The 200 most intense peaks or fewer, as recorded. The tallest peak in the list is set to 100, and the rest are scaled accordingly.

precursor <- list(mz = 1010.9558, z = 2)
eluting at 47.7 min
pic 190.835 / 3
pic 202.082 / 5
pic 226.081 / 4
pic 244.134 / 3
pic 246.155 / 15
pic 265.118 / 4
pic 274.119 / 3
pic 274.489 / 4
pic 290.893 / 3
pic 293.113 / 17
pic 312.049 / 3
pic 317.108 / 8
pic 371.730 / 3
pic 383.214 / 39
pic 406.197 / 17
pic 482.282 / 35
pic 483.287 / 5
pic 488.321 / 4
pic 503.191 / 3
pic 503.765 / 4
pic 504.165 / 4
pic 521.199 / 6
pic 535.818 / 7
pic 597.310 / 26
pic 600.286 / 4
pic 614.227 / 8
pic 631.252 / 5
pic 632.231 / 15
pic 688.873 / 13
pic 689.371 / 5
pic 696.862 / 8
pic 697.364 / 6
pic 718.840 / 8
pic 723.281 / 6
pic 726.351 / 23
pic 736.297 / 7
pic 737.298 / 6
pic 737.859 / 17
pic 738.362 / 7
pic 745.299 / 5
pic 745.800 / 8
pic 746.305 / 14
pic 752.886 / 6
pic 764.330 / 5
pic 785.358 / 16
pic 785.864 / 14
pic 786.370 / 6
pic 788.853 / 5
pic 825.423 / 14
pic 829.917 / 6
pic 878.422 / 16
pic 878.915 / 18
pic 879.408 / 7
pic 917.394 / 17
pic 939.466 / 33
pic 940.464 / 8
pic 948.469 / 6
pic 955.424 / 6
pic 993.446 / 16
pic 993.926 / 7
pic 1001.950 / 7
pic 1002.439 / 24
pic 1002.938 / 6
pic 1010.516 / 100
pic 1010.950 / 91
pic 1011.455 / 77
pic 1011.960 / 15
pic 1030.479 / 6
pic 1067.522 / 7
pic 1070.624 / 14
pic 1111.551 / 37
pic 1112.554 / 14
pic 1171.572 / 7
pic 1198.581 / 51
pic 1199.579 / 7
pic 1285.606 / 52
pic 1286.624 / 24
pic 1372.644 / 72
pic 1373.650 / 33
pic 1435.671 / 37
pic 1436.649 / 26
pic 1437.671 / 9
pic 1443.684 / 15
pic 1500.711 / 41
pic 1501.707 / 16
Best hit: GFSNDGASSSTANVEDVHAR (99%)
Mods: none; Molecular formula: C81H125N27O34; Cleavages seen: 13 of 19; Source protein: 17S U2 SnRNP complex component HTATSF1 (HTATSF1, O43719); Taxon: Homo sapiens; Precursor neutral mass: 2019.897 Da
Annotated peaks: 1010.950 is prec++; 1011.455 is prec++ isotope; 1372.644 is y13+; 1285.606 is y12+; 1198.581 is y11+; 1500.711 is y15+; 383.214 is y3+; 1111.551 is y10+; 482.282 is y4+; 939.466 is y8+; 1373.650 is y13+ isotope; 597.310 is y5+; 1002.439 is prec-NH3++; 726.351 is y6+; 1501.707 is y15+ isotope; 246.155 is y2+; 632.231 is b7-NH3+; 1011.960 is prec++ 2nd isotope; 1443.684 is y14+; 825.423 is y7+; 1112.554 is y10+ isotope; 317.108 is int(SND); 940.464 is y8+ isotope; 736.297 is b8+; 1199.579 is y11+ isotope; 1001.950 is prec-H2O++; 1002.938 is prec-NH3++ isotope; 521.199 is b5+; 737.298 is b8+ isotope; 631.252 is b7-H2O+; 483.287 is y4+ isotope; 202.082 is int(SN); 504.165 is b5-NH3+; 503.191 is b5-H2O+; 274.119 is b3-H2O+

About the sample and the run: Sample species: Homo sapiens. Conditions of this sample: run type: fraction series; material: cell lysate tryptic digest; method: 2D SCX-RP UHPLC-MS/MS, long gradients; fraction: SCX 50 mM salt step. The data were collected using HCD fragmentation.